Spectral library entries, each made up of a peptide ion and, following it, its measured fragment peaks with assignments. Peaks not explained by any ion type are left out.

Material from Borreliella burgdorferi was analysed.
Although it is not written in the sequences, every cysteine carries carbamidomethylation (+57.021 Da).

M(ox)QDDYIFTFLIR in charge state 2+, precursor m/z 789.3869
101.071	8	imm Q
120.081	7	imm F
136.076	16	imm Y
158.092	2	y1-NH3
175.119	22	y1
212.103	8	b2-CH4SO
249.124	3	int(FT)
259.075	8	b2-NH3
261.161	3	int(IF)
271.177	5	y2-NH3
276.102	16	b2
288.204	7	y2
327.131	5	b3-CH4SO
359.120	2	int(QDD)
362.208	5	int(IFT)
384.261	4	y3-NH3
391.129	9	b3
394.126	4	int(DDY)
401.288	10	y3
442.158	5	b4-CH4SO
489.131	3	b4-NH3
506.157	16	b4
509.277	3	int(IFTF)
548.357	16	y4
605.221	2	b5-CH4SO
641.225	7	a5
649.405	28	y5
669.221	4	b5
778.464	3	y6-H2O
796.473	100	y6
909.557	58	y7
1072.620	46	y8
1169.637	2	y9-H2O
1187.647	42	y9
1284.666	5	y10-H2O
1302.673	70	y10
1413.707	16	y11-NH3
1430.733	7	y11
ID confidence: high